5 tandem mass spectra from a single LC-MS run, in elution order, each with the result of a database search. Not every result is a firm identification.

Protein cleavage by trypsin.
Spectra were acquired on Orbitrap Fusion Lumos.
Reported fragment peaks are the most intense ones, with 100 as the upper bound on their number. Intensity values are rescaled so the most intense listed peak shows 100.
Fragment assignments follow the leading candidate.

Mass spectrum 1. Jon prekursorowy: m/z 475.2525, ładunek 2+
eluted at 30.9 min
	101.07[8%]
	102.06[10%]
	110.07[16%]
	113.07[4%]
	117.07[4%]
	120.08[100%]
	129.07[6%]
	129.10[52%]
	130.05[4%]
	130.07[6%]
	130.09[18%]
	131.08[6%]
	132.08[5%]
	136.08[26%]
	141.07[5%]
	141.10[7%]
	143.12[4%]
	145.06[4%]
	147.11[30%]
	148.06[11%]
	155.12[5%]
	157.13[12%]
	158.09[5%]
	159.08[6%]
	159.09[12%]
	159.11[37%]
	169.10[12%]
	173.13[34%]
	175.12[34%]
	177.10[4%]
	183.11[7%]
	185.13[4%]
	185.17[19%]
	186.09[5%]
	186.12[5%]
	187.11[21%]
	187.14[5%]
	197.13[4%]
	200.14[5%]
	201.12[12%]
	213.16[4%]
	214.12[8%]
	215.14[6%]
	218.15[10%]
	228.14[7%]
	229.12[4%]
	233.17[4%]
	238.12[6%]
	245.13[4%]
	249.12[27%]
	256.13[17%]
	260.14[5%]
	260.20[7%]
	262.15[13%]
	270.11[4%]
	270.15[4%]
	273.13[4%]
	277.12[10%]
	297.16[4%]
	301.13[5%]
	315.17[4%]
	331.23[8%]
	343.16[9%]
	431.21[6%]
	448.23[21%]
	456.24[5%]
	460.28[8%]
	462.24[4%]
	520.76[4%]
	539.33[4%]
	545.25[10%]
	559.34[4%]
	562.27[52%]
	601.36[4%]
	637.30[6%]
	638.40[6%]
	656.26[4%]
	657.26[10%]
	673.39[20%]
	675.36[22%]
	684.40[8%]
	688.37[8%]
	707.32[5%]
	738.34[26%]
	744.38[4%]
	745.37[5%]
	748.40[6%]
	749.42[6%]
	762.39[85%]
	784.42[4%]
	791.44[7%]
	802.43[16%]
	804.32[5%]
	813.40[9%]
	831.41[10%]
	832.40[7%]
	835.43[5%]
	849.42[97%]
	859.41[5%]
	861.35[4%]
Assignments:
m/z 175.12: y1+
m/z 262.15: y2+
m/z 448.23: y3+
m/z 562.27: y4+
m/z 675.36: y5+
m/z 762.39: y6+
m/z 849.42: y7+
m/z 187.11: b2+
m/z 158.09: y1-NH3+
m/z 245.13: y2-NH3+
m/z 431.21: y3-NH3+
m/z 545.25: y4-NH3+
m/z 744.38: y6-H2O+
m/z 831.41: y7-H2O+
m/z 832.40: y7-NH3+
m/z 169.10: b2-H2O+
m/z 256.13: b3-H2O+
m/z 159.11: a2+
m/z 297.16: internal-SLN-H2O
m/z 315.17: internal-SLN
m/z 159.09: imm(W)
Top hit: VSSLNWSR via the M+1 peak (99%)
Chemical formula: C41H65N13O13
Explained intensity: 38%
Bond coverage: 7 of 7
Residues the ladder does not order: none

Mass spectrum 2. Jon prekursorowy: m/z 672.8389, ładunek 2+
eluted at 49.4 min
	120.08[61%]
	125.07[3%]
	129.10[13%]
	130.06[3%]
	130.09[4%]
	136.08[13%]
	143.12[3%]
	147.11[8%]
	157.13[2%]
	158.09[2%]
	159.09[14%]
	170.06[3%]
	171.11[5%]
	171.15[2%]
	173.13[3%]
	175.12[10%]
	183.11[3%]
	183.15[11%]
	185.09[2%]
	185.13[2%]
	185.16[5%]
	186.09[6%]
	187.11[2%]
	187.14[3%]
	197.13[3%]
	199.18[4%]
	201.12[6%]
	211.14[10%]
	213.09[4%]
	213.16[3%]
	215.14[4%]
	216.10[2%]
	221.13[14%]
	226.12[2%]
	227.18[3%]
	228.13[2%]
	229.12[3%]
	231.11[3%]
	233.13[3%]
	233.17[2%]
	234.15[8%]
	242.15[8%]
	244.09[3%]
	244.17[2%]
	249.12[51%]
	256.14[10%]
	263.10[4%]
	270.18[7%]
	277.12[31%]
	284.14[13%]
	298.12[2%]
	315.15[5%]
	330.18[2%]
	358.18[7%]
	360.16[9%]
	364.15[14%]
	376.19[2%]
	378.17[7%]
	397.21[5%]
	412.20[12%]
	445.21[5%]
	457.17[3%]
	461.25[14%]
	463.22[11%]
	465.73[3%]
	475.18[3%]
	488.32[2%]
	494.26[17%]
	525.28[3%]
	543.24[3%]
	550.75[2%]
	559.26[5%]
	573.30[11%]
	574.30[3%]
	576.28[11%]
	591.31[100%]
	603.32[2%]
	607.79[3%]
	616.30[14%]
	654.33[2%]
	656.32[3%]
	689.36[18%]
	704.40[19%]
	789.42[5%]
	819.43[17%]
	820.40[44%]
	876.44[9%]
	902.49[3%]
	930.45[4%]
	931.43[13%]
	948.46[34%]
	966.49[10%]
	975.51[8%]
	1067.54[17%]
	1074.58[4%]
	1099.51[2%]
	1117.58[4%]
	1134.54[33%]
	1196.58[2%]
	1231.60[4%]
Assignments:
m/z 175.12: y1+
m/z 461.25: y5+
m/z 576.28: y6+
m/z 689.36: y7+
m/z 820.40: y8+
m/z 948.46: y9+
m/z 1134.54: y10+
m/z 1231.60: y11+
m/z 616.30: y11++
m/z 211.14: b2+
m/z 525.28: b4+
m/z 656.32: b5+
m/z 158.09: y1-NH3+
m/z 930.45: y9-H2O+
m/z 931.43: y9-NH3+
m/z 465.73: y9-H2O++
m/z 559.26: y10-NH3++
m/z 607.79: y11-NH3++
m/z 183.15: a2+
m/z 412.20: internal-PWQ
m/z 543.24: internal-PWQM
m/z 159.09: imm(W)
Top hit: LPWQMIDSAAGR (99%)
Chemical formula: C59H93N17O17S
Explained intensity: 29%
Bond coverage: 8 of 11
Residues the ladder does not order: S8-G11

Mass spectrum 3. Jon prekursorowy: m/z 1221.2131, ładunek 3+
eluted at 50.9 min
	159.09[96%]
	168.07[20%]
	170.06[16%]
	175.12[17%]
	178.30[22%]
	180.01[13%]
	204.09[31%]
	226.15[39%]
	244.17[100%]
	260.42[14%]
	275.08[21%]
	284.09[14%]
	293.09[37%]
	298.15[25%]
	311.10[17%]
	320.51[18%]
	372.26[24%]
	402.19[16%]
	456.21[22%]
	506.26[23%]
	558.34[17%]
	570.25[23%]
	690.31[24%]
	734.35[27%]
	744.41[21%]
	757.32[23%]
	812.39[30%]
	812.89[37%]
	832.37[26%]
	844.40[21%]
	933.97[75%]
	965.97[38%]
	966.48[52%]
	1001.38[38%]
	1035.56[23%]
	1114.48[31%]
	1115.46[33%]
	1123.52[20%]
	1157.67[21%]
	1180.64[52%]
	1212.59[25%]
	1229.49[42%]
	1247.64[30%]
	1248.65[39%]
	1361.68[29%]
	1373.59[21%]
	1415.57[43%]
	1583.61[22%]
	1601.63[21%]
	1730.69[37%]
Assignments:
m/z 244.17: y2+
m/z 372.26: y3+
m/z 558.34: y4+
m/z 744.41: y6+
m/z 1035.56: y8+
m/z 1247.64: y10+
m/z 1361.68: y11+
m/z 965.97: y16++
m/z 1123.52: y18++
m/z 226.15: b2+
m/z 456.21: b4+
m/z 757.32: b6+
m/z 1001.38: b8+
m/z 1114.48: b9+
m/z 1229.49: b10+
m/z 1415.57: b12+
m/z 1601.63: b13+
m/z 1730.69: b14+
m/z 933.97: y16-CH4SO++
m/z 1583.61: b13-H2O+
m/z 690.31: internal-PDYKGE
m/z 159.09: imm(W)
m/z 966.48: y16++ iso1
m/z 1248.65: y10+ iso1
Top hit: KPDDWDDEIDGEWEPPM(+15.99)IDNPDYKGEWKPK via the M+1 peak (95%)
Chemical formula: C164H230N38O56S
Explained intensity: 59%
Bond coverage: 16 of 29
Residues the ladder does not order: K1-P2, W5-D6, D7-E8, G11-E12, P15-D19, P21-D22, Y23-K24, G25-E26, P29-K30

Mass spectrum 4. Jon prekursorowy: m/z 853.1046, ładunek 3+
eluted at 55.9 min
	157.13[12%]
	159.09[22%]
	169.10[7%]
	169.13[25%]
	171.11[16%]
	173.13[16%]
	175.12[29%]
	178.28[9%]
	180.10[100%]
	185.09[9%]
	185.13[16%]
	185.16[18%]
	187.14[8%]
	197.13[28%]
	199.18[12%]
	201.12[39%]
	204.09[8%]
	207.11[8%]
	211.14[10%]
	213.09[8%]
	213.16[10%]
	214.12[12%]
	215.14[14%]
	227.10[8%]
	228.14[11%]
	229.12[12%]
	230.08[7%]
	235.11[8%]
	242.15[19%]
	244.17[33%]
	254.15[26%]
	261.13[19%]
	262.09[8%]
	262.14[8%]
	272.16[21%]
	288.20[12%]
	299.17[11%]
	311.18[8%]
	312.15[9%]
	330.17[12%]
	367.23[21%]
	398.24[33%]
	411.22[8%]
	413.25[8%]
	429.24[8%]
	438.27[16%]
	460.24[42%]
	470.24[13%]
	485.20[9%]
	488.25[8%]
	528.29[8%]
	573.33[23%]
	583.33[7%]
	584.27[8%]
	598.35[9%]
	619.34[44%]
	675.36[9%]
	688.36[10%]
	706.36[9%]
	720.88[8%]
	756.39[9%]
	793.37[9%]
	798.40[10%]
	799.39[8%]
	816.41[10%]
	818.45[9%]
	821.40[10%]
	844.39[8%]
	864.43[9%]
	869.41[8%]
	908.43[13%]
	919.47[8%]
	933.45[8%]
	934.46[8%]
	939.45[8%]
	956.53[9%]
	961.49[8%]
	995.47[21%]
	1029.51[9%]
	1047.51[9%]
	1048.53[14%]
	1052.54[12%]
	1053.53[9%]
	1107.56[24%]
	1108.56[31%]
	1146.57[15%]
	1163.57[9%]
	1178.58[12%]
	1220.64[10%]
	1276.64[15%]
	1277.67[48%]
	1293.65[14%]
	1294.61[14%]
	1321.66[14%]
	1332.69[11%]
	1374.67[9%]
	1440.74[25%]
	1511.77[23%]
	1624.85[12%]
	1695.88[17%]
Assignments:
m/z 262.14: y2+
m/z 460.24: y4+
m/z 573.33: y5+
m/z 688.36: y6+
m/z 816.41: y7+
m/z 1107.56: y9+
m/z 1220.64: y10+
m/z 1277.67: y11+
m/z 1440.74: y12+
m/z 720.88: y12++
m/z 1511.77: y13+
m/z 756.39: y13++
m/z 1624.85: y14+
m/z 1695.88: y15+
m/z 261.13: b2+
m/z 933.45: b9+
m/z 798.40: y7-H2O+
m/z 799.39: y7-NH3+
m/z 197.13: b2-CH4SO+
m/z 844.39: b8-H2O+
m/z 1029.51: b10-NH3+
m/z 242.15: internal-AVA
m/z 254.15: internal-TAV-H2O
m/z 272.16: internal-TAV
m/z 934.46: b9+ iso1
m/z 1108.56: y9+ iso1
Top hit: LM(+15.99)NDTTAVALAYGIYKQDLPTDK (99%)
Chemical formula: C113H181N27O38S
Explained intensity: 31%
Bond coverage: 13 of 22
Residues the ladder does not order: L1-M2, N3-V8, Y15-K16, P20-T21, D22-K23

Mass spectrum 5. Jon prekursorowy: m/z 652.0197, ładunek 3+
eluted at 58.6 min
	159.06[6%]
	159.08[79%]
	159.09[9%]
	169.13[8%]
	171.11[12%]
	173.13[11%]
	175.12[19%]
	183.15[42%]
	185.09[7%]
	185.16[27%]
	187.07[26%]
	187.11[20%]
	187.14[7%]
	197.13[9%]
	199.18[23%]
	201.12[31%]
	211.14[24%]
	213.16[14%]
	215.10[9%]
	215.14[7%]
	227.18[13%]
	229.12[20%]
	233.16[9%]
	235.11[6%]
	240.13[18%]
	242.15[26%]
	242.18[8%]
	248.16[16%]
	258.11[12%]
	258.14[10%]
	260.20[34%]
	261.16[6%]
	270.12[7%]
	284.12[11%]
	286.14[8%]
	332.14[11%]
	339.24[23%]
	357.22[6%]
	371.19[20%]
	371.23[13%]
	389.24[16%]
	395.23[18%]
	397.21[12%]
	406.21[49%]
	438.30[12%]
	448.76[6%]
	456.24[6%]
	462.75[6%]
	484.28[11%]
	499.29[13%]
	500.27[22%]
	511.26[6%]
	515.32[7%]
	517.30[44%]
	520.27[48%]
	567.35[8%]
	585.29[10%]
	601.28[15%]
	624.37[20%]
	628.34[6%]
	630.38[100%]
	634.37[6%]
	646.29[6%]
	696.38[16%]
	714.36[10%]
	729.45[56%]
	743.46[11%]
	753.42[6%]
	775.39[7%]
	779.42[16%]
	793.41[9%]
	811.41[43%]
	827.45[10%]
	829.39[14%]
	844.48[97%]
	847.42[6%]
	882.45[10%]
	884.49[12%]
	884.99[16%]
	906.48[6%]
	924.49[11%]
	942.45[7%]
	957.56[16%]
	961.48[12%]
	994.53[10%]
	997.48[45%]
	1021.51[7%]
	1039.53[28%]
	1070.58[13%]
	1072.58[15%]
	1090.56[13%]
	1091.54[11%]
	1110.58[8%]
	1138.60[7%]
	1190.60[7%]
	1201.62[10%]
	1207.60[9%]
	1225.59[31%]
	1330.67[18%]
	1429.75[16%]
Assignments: -
Top hit: no confident match